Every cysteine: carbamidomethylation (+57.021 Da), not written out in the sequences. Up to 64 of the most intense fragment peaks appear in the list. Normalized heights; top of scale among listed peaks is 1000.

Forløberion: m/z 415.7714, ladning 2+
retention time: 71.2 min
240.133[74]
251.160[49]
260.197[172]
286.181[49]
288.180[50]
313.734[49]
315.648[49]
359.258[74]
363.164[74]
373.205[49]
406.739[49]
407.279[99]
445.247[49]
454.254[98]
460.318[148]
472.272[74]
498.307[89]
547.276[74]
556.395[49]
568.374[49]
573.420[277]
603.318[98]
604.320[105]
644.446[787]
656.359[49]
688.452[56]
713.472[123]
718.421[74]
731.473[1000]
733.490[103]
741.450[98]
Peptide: VSALTVLK (0.99)
Chemical formula: C38H71N9O11
Monoisotopic mass: 829.5273 Da
Precursor mass error: +1.1 ppm
Matched intensity: 57%
Cleavages seen: 5 of 7
Observed mass: 829.528 Da
Peaks accounted for: y7 (731.473), y6 (644.446), y2 (260.197), y4 (460.318), y7-H2O (713.472), b3-H2O (240.133), b5 (472.272), internal-ALT (286.181)

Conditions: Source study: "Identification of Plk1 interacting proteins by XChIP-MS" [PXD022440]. The material is from Xenopus laevis. Sample details: material: chromatin immunoprecipitate from sperm nuclei replicated in egg extract; extract: formaldehyde cross-linked chromatin immunoprecipitation, in-gel tryptic digest. enzyme=trypsin. Instrument | TripleTOF 4600.